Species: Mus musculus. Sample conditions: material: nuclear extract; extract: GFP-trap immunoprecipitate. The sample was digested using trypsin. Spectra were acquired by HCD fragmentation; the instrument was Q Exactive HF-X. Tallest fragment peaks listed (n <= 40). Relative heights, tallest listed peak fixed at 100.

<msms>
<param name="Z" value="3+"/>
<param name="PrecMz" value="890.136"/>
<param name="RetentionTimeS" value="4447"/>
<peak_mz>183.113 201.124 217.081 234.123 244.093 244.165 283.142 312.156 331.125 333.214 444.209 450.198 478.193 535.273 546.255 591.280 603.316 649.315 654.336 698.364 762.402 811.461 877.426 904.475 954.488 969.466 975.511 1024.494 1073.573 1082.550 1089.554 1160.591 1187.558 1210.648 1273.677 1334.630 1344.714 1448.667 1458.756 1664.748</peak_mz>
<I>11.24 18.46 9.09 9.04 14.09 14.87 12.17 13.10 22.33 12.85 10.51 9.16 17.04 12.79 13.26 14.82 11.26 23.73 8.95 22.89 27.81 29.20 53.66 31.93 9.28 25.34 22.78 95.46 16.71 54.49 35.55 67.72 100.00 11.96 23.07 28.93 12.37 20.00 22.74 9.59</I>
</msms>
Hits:
1) KGGPSAGDVEAIKNAIANASTLAEVER | probable, 90%
Molecular formula: C112H190N34O41
Matched intensity: 40%
Bond coverage: 10 of 26
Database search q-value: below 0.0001
Source protein: U2 small nuclear ribonucleoprotein A' (Snrpa1, P57784)
Location: 193-219
Precursor neutral mass: 2667.386 Da
Ions assigned:
internal AGD: 244.093
internal SAGD: 331.125
y5: 603.316
b14-NH3^2: 654.336
b15^2: 698.364
y8: 904.475
b11: 969.466
y9: 975.511
b12: 1082.550
y10: 1089.554
y11: 1160.591
b13: 1210.648
y12: 1273.677
y13: 1344.714
y14: 1458.756
Another precursor seems to contribute: ISENFYFDLNSDSVK, charge 2, m/z 889.42; its peaks: b2 201.124, y3 333.214, b4 444.209, y5 535.273, b5 591.280, y6 649.315, y7 762.402, y8 877.426, y9 1024.494, y10 1187.558, y11 1334.630, y12 1448.667, y14 1664.748